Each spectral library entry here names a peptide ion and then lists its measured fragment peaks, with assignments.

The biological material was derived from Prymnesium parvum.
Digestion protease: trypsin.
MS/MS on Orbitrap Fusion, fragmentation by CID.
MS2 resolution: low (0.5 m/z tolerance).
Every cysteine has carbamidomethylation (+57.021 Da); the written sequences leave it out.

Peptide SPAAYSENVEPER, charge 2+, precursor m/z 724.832
299.15 90 = a4 / 326.96 87 = b4 / 333.05 131 / 335.21 98 / 353.16 103 / 368.36 89 /
375.15 177 / 401.25 548 = y3 / 471.01 80 / 496.27 97 / 507.38 80 / 514.01 108 /
530.25 440 = y4 / 532.25 125 / 560.11 97 / 573.27 95 / 574.82 109 / 595.36 142 /
601.30 72 / 602.32 95 / 614.56 75 / 633.40 154 / 653.33 106 / 659.83 70 /
660.24 442 / 660.68 134 / 665.33 70 / 670.18 108 / 671.16 161 / 675.43 126 /
680.05 121 / 687.89 90 / 688.78 69 / 689.36 216 / 692.22 92 / 692.79 127 /
697.78 125 / 706.30 999 = b7 / 706.78 318 / 707.36 102 / 709.02 73 / 713.10 97 /
715.36 372 / 715.89 675 = prec-18^2+ / 716.27 198 / 743.51 75 = y6 / 760.21 100 / 776.10 72 /
872.48 193 = y7 / 902.47 68 = b9-17 / 909.39 79 / 919.39 276 = b9 / 959.32 154 = y8 / 959.63 127 /
986.46 102 / 1003.46 72 / 1030.54 93 = b10-18 / 1048.48 340 = b10 / 1055.41 78 / 1122.66 180 = y9 /
1126.56 112 / 1146.78 94 / 1193.52 110 = y10 / 1245.62 75
Conf.: 0.99

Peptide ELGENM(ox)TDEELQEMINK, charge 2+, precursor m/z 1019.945
455.41 221 / 505.33 340 = y4 / 541.31 192 / 542.12 320 / 584.35 236 / 612.04 222 /
634.40 522 = y5 / 672.33 775 = b6-18 / 711.37 161 / 738.30 247 / 752.85 149 / 762.45 999 = y6 /
773.32 384 = b7-18 / 791.42 156 = b7 / 820.97 179 / 821.45 222 / 857.24 226 / 860.07 275 /
875.11 156 / 875.47 563 = y7 / 906.35 277 = b8 / 930.75 155 / 954.43 181 / 955.49 242 = y16^2+ /
959.38 150 / 962.93 175 / 986.93 150 / 988.47 176 / 1001.39 325 / 1001.71 386 /
1002.30 318 / 1004.59 859 = y8 / 1010.27 149 / 1010.64 278 / 1133.63 318 = y9 / 1146.53 246 = b10-18 /
1147.24 183 / 1169.57 153 / 1191.83 195 / 1205.72 148 / 1207.31 154 / 1218.48 233 /
1225.64 201 / 1230.47 171 / 1240.61 230 / 1248.52 790 = y10 / 1264.88 199 / 1277.49 240 = b11 /
1332.78 193 / 1344.33 158 / 1349.58 936 = y11 / 1350.01 292 / 1405.31 160 / 1405.69 178 = b12 /
1470.06 173 / 1478.10 208 / 1480.75 631 / 1516.60 299 = b13-18 / 1534.75 527 = b13 / 1594.83 172 /
1641.83 182 / 1665.54 220 / 1665.86 237 = b14 / 1760.71 312 = b15-18
Conf.: 0.99